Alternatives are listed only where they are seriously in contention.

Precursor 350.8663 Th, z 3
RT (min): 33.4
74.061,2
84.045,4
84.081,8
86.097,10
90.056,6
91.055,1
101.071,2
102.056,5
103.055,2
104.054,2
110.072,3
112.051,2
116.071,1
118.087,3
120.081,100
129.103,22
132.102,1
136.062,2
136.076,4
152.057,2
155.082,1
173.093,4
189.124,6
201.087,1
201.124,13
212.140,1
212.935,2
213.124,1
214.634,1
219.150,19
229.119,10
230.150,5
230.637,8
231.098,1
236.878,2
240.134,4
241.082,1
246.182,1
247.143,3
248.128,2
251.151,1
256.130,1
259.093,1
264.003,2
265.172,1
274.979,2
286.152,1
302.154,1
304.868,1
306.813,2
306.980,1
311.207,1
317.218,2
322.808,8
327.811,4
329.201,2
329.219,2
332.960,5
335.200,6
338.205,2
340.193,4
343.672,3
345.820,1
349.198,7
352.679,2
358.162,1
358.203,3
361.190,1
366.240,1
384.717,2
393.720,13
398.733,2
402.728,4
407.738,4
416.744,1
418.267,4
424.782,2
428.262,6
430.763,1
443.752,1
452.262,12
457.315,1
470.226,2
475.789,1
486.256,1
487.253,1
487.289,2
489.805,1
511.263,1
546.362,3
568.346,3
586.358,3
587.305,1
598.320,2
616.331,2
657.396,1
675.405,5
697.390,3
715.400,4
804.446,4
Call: FVEEKTKVA
How sure: very high, 99%
Mods: none
Monoisotopic mass: 1049.5757 Da
Explained intensity: 57%
Bonds covered: 8 of 8
Fragment annotation: 74.061 is immonium T | 84.045 is immonium E-H2O | 84.081 is immonium K-NH3 | 90.056 is y1 | 102.056 is immonium E | 120.081 is immonium F | 189.124 is y2 | 201.124 is y4-NH3++ | 212.140 is internal-KT-H2O | 219.150 is a2 | 229.119 is internal-VE | 230.150 is internal-KT | 231.098 is internal-EE-CO | 241.082 is internal-EE-H2O | 247.143 is b2 | 259.093 is internal-EE | 265.172 is y5-NH3++ | 311.207 is internal-TKV-H2O | 317.218 is y3 | 329.201 is y6-H2O++ | 329.219 is internal-TKV | 338.205 is y6++ | 358.162 is internal-VEE | 393.720 is y7-H2O++ | 402.728 is y7++ | 418.267 is y4 | 443.752 is y8-NH3++ | 452.262 is y8++ | 457.315 is internal-KTKV | 486.256 is internal-VEEK | 487.289 is internal-EKTK | 546.362 is y5 | 657.396 is y6-H2O | 675.405 is y6 | 804.446 is y7

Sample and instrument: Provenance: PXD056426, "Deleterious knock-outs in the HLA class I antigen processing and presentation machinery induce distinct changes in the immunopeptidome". The sample was prepared from Homo sapiens. The sample: strain: HAP1; material: cultured cells; extract: HLA class I immunopeptides (W6/32 immunoprecipitation). The samples were not digested with a protease. Fragmentation by HCD; spectra measured on Q Exactive HF.